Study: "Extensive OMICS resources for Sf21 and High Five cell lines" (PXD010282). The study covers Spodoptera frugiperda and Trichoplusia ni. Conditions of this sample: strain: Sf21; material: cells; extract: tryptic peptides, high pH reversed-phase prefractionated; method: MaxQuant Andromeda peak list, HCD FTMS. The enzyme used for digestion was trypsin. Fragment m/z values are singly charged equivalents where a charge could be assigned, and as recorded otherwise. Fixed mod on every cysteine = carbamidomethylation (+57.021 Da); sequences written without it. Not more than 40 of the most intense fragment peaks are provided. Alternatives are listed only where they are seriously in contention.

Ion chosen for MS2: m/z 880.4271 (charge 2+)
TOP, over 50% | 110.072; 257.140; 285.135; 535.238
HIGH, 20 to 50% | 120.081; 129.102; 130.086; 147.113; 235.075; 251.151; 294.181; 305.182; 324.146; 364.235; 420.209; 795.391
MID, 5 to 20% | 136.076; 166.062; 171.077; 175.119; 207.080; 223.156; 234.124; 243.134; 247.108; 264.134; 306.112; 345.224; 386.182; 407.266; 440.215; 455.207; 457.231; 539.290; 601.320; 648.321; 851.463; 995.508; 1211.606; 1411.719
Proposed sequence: HFTVM(+15.99)NYSGTAQLFK
Assignment confidence: highly likely
Molecular formula: C80H118N20O23S; Error: -0.2 ppm; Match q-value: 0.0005; Observed mass: 1758.840 Da
Identified fragments: 147.113: y1 +K, 294.181: y2 +F, 407.266: y3 +L, 851.463: y8, 285.135: b2 +HF, 386.182: b3 +T, 129.102: y1-H2O, 130.086: y1-NH3, 1211.606: y11-CH4SO, 1411.719: y13-CH4SO, 257.140: a2, 110.072: imm H, 120.081: imm F, 136.076: imm Y